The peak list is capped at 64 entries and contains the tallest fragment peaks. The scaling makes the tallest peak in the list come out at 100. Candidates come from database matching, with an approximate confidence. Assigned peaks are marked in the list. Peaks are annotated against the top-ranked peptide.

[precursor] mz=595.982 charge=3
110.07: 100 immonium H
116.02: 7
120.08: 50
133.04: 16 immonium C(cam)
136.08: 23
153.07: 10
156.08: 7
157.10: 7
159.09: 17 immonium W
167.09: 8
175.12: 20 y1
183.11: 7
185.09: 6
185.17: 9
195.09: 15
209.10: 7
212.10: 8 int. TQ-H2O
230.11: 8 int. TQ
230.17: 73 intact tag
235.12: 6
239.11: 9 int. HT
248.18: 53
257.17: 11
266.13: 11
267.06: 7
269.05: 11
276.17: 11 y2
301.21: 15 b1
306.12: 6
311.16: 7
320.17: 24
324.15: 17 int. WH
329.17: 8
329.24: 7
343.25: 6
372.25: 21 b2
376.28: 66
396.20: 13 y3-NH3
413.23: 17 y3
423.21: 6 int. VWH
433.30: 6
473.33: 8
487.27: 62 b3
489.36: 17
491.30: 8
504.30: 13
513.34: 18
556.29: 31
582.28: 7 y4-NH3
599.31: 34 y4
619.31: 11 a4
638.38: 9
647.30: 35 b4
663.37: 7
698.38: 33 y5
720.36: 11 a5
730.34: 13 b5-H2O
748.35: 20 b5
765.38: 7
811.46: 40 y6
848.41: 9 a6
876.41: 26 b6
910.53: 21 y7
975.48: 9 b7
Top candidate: [TMT6plex]-AAN[Deamidated]C[Carbamidomethyl]TQVLVWHTR
Probability correct: 0.99
Share of listed intensity explained: 58% | Bond coverage: 12 of 12 | Neutral mass: 1784.924 Da

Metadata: Sample source (organism): Mus musculus. Conditions of this sample: strain: C57BL/6J; material: pancreatic islets.